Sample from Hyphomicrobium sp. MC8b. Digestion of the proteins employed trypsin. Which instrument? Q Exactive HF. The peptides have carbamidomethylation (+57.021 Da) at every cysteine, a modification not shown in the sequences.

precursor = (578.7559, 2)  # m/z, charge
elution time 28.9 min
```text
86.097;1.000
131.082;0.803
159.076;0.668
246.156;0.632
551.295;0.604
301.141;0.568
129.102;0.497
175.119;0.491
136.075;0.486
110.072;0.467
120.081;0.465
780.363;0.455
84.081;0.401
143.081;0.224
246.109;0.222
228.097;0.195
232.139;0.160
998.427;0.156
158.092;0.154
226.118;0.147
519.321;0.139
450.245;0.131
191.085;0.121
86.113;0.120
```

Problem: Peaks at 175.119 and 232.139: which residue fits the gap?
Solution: The difference is 57.020, which corresponds to glycine (G), residue mass 57.021.

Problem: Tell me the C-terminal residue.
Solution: The residue is arginine (R).

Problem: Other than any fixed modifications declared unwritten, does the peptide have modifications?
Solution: No modifications to list.

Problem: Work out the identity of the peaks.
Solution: 175.119 y1 +R, 232.139 y2 +G, 450.245 y4 +FA, 551.295 y5 +T, 780.363 y7 +ND, 998.427 y9 +SM, 159.076 b2 +SA, 246.109 b3 +S, 158.092 y1-NH3, 228.097 b3-H2O, 131.082 a2, 120.081 imm(F)

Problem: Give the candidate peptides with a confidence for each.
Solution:
  SASMNDTFAGR - 0.99

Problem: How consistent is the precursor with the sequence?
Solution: From the calculated m/z, 578.7562, an error of -0.5 ppm follows.

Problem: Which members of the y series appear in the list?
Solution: y1, y2, y4, y5, y7 and y9.

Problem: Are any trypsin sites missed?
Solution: No site was missed.